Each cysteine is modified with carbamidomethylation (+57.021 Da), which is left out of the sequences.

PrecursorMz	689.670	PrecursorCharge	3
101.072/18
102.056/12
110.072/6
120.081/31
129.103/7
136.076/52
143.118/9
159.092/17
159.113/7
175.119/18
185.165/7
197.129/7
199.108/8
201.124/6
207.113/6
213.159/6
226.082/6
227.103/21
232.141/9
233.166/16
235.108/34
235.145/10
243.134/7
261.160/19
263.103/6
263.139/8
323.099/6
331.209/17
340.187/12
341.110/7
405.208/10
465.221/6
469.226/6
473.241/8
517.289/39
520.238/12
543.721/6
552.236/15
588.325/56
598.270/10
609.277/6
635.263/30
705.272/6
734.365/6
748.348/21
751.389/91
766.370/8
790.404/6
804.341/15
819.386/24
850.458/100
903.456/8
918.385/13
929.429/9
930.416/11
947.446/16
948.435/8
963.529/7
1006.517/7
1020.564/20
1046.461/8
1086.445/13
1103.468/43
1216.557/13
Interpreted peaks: 175.119 (y1 +R), 232.141 (y2 +G), 331.209 (y3 +V), 517.289 (y4 +W), 588.325 (y5 +A), 751.389 (y6 +Y), 850.458 (y7 +V), 1020.564 (y9 +GI), 197.129 (b2 +VP), 473.241 (b4 +FE), 804.341 (b7 +SED), 918.385 (b8 +N), 1103.468 (b10 +QG), 1216.557 (b11 +I), 734.365 (y6-NH3), 1086.445 (b10-NH3), 185.165 (internal IV-CO), 207.113 (internal YA-CO), 213.159 (internal IV), 235.108 (internal YA), 235.145 (internal VY-CO), 263.139 (internal VY), 705.272 (internal PFESED), 101.072 (imm. Q), 102.056 (imm. E), 120.081 (imm. F), 136.076 (imm. Y), 159.092 (imm. W)
Best match: VPFESEDNQGIVYAWVGR selected as M+1
Match probability: 90%
Mods: none
Molecular formula: C94H136N24O29
Explained intensity: 64%
Taxon: Homo sapiens

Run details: The sample was taken from Homo sapiens. Conditions of this sample: material: cell line. Protease for the digest: trypsin. The technique used to fragment the peptides was HCD.